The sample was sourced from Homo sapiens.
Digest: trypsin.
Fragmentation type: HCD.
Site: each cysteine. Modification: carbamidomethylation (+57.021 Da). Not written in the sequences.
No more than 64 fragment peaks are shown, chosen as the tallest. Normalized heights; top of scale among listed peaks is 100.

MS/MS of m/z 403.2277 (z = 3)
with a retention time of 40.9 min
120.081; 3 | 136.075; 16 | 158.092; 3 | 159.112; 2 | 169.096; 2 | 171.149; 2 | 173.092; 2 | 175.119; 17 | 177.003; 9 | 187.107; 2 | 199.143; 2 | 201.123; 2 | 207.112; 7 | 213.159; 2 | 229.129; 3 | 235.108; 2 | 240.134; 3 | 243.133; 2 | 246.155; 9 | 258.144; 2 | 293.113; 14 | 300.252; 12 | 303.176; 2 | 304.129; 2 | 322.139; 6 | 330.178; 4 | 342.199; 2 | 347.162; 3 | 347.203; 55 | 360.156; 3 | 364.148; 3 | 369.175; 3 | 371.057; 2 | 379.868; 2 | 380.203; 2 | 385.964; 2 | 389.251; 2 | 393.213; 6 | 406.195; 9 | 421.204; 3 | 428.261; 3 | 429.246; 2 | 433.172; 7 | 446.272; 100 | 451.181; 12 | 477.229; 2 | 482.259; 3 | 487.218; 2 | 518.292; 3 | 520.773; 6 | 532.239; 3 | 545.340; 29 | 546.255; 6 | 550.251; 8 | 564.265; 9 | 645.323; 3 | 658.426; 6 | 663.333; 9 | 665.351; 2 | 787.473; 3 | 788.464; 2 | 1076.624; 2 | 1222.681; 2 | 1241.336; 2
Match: VSAYELVVTAR
Estimated confidence: confident
Formula: C54H90N14O17 | Precursor mass error: +0.4 ppm | Intensity explained: 79%
Interpreted peaks: y4 (446.272), y3 (347.203), y5 (545.340), y1 (175.119), immonium Y (136.075), internal YE (293.113), internal SAYE (451.181), internal YEL (406.195), b6 (663.333), y2 (246.155), b5 (550.251), internal AY-28 (207.112), internal SAY (322.139), a4 (393.213), y6 (658.426), y3-17 (330.178), y2-17 (229.129), y7 (787.473), b3-18 (240.134), y1-17 (158.092), y4-18 (428.261), b5-18 (532.239), internal AYE (364.148), b6-18 (645.323), b4 (421.204), internal VT (201.123), internal AY (235.108), internal SAY-18 (304.129), internal EL (243.133), internal VV-28 (171.149), internal VV (199.143), b2-18 (169.096), b2 (187.107), a2 (159.112), b3 (258.144), internal ELV (342.199), internal TA (173.092), y4-17 (429.246), internal LV (213.159)